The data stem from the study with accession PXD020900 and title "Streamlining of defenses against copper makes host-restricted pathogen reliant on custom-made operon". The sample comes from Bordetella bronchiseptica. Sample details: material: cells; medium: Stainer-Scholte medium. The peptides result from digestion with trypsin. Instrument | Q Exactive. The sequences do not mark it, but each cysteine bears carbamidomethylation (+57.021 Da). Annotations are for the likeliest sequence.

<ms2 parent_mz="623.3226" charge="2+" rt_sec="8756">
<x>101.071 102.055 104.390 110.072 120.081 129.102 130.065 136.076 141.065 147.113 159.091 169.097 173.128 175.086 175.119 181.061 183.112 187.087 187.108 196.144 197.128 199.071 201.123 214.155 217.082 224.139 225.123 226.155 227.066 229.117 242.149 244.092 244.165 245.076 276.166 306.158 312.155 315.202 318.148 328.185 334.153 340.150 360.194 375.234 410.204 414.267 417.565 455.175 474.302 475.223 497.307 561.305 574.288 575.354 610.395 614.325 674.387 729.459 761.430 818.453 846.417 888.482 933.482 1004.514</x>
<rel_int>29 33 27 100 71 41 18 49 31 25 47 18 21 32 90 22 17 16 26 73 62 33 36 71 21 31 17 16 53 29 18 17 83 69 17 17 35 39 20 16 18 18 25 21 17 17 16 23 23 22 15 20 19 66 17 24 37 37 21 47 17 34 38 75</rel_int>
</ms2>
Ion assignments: y1 +K 147.11 | y2 +P 244.17 | y3 +A 315.20 | y4 +V 414.27 | y5 +M(+15.99) 561.31 | y6 +I 674.39 | y8 +DV 888.48 | b2 +ED 245.08 | y1-H2O 129.10 | y2-H2O 226.16 | y5-CH4SO 497.31 | y6-CH4SO 610.40 | b2-H2O 227.07 | b3-H2O 340.15 | b4-H2O 455.18 | a1 102.06 | a2 217.08 | internal M(+15.99)VA 318.15 | internal IDV 328.19 | internal VIM(+15.99) 360.19 | internal DVIM(+15.99) 475.22
Best hit: EDIDVIM(+15.99)VAPK, 0.99
Chemical formula: C54H92N12O19S; Monoisotopic mass: 1244.6322 Da; Matched intensity: 30%; Bond coverage: 8 of 10; From protein: Ketol-acid reductoisomerase (NADP(+)) (ilvC, Q7WCP6); Residues whose order the peaks leave open: E1-D2, D4-V5